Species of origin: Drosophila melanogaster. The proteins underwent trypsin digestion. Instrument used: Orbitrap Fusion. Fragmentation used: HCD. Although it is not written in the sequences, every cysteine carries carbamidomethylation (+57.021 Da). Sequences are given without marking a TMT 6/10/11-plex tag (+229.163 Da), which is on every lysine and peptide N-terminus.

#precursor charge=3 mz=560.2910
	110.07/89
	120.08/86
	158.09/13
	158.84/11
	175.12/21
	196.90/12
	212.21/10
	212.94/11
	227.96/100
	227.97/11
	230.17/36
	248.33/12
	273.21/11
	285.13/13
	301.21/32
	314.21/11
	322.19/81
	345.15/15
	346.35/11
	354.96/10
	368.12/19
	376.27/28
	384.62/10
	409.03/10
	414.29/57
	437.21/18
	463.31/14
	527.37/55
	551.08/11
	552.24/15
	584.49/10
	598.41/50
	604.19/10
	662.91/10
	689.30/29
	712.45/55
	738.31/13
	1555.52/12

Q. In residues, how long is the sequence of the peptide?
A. The peptide has 12 residues.

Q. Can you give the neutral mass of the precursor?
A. First m/z − 1.00728, then × 3: 1677.851 Da.

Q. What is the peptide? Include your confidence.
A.
#1 ALIANMFHDDFR	very strong, 99%

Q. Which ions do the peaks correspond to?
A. 110.07 is H immonium, 120.08 is F immonium, 322.19 is y2, 414.29 is b2, 712.45 is b5, 527.37 is b3, 598.41 is b4, 230.17 is whole tag, 301.21 is b1, 689.30 is y5, 175.12 is y1, 368.12 is internal HDD, 437.21 is y3, 345.15 is y5++, 552.24 is y4, 158.09 is y1-NH3, 285.13 is internal FH, 273.21 is a1

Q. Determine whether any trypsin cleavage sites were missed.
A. Missed sites: 0.

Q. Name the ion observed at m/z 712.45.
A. m/z 712.45 corresponds to b5, i.e. the first 5 residues (ALIAN), charge 1+.

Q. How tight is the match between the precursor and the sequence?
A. theoretical_mz=560.2906; error=+0.7 ppm.